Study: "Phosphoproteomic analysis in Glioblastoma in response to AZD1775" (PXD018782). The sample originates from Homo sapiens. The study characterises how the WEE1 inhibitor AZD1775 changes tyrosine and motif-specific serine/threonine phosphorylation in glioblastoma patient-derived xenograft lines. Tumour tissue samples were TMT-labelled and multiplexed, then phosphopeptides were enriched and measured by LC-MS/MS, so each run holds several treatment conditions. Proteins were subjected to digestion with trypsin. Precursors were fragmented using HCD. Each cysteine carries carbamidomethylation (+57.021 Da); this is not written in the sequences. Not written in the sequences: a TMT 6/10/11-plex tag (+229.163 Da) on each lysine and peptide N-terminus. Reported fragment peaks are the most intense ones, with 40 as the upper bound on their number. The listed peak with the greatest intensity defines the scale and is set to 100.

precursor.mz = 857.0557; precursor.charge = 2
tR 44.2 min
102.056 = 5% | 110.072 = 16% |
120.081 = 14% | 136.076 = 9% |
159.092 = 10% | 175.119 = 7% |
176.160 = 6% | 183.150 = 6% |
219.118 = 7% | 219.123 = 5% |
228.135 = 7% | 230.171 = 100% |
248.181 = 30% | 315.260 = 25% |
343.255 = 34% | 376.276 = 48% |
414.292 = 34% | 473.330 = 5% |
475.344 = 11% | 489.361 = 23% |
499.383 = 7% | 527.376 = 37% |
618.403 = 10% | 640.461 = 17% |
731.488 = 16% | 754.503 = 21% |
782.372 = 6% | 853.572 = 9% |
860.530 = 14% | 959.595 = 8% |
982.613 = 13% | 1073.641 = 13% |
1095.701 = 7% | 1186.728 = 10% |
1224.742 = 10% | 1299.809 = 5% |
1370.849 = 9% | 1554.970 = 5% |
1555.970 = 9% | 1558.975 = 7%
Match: IALLNVELELK (prob. 99%)
Precursor mass error: +6.7 ppm
Matched intensity: 76%
Bonds covered: 10 of 10
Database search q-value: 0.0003
Precursor neutral mass: 1712.097 Da
Fragment annotation:
intact tag 230.17
y1 376.28
b3 527.38
b2 414.29
b1 343.26
a1 315.26
y2 489.36
b5 754.50
b4 640.46
y4 731.49
y5 860.53
b7 982.61
y7 1073.64
b9 1224.74
y8 1186.73
y3 618.40
y10 1370.85
b6 853.57
y6 959.60
a3 499.38
b8 1095.70
int LN 228.14
immonium E 102.06
y9 1299.81